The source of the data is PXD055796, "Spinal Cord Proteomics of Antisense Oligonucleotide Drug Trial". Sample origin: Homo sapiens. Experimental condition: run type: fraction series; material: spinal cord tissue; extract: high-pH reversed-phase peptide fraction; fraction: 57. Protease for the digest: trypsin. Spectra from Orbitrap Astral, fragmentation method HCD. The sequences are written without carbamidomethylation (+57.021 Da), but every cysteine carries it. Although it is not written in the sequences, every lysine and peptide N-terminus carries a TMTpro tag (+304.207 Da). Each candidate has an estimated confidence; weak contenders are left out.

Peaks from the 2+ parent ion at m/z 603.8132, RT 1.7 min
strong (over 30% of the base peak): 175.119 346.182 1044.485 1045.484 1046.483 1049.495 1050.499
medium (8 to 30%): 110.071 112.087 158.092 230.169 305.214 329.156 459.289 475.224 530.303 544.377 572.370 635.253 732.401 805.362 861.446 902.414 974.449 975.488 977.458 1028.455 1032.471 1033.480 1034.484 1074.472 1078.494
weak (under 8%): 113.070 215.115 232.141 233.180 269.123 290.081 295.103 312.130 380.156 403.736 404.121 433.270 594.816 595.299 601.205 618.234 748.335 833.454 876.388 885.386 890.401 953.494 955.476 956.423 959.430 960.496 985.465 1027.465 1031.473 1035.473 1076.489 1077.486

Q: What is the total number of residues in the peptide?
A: It has 8 residues.

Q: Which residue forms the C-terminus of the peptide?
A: Arginine (R)

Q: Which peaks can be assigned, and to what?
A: 175.119 (y1 +R) | 232.141 (y2 +G) | 346.182 (y3 +N) | 475.224 (y4 +E) | 635.253 (y5 +C) | 748.335 (y6 +I) | 805.362 (y7 +G) | 459.289 (b2 +PG) | 572.370 (b3 +I) | 732.401 (b4 +C) | 861.446 (b5 +E) | 975.488 (b6 +N) | 158.092 (y1-17) | 215.115 (y2-17) | 329.156 (y3-17) | 618.234 (y5-17) | 544.377 (a3) | 833.454 (a5) | 594.816 (precursor-18(2+)) | 595.299 (precursor-17(2+)) | 404.121 (int(CEN)) | 112.087 (immonium R-17) | 305.214 (whole tag)

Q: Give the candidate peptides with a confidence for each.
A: {"PGICENGR": "99%"}

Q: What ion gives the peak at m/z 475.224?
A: m/z 475.224 is y4: the last 4 residues (ENGR), charge 1+.

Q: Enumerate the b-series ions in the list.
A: b2, b3, b4, b5 and b6.

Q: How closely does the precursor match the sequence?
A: theoretical_mz=603.8146; error=-2.4 ppm.

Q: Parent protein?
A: Fibrillin-1 (FBN1, P35555), residues 2299 to 2306; number of other genes with the same peptide: 1.